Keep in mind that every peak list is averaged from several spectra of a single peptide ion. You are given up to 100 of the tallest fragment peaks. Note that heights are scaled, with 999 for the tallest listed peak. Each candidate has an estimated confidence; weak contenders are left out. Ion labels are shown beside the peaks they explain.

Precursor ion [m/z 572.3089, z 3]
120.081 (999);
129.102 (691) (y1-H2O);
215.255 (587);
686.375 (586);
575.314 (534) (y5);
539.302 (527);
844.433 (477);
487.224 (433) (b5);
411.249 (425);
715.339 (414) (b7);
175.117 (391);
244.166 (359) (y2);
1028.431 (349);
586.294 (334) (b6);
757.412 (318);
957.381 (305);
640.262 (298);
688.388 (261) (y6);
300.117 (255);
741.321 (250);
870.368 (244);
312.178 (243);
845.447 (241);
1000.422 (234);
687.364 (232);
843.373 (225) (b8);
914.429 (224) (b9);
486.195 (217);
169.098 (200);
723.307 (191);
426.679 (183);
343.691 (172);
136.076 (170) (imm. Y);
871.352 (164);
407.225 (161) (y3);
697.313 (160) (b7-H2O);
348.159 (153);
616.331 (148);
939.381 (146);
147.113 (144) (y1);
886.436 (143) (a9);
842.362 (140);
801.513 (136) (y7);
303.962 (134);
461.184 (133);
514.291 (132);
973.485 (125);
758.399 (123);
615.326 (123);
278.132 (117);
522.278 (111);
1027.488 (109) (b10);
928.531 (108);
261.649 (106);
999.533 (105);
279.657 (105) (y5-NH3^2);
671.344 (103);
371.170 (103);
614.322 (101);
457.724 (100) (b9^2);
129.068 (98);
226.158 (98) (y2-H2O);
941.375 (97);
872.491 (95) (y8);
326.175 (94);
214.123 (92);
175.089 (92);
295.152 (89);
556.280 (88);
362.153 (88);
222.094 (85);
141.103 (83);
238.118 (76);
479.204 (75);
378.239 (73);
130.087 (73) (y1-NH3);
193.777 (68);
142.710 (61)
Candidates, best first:
1. TRGGDVEQALLPAYPK: 0.99
Theoretical neutral mass: 1713.9050 Da; Backbone bonds with an ion: 10 of 15; Protein match: Membrane protein insertase YidC (yidC, P25714); Location: 74-89; Protein's organism: Escherichia coli; Order not fixed by the main ion series: T1-D5, P12-A13

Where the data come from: Origin (species): Escherichia coli. Fragmentation was done with HCD.